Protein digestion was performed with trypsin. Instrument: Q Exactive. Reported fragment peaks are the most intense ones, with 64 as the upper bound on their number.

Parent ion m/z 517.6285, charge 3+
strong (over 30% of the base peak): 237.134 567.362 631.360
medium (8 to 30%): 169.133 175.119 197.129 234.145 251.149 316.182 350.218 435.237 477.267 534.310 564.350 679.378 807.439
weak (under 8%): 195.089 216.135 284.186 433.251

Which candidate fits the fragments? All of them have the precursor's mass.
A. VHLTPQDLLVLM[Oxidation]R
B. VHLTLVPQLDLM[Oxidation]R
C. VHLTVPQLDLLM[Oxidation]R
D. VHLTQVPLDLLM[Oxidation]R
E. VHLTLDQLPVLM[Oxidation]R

The peptide is VHLTLDQLPVLM[Oxidation]R (E).

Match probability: 0.99
Interpreted peaks: 567.362 y(5)-CH4SO; 631.360 y(5); 237.134 b(2); 807.439 b(7); 350.218 b(3); 316.182 y(5)++; 169.133 PV-CO internal; 679.378 b(6); 435.237 y(3); 197.129 PV internal; 534.310 y(4); 175.119 y(1); 251.149 HL internal; 564.350 b(5); 433.251 b(4)-H2O; 284.186 y(5)-CH4SO++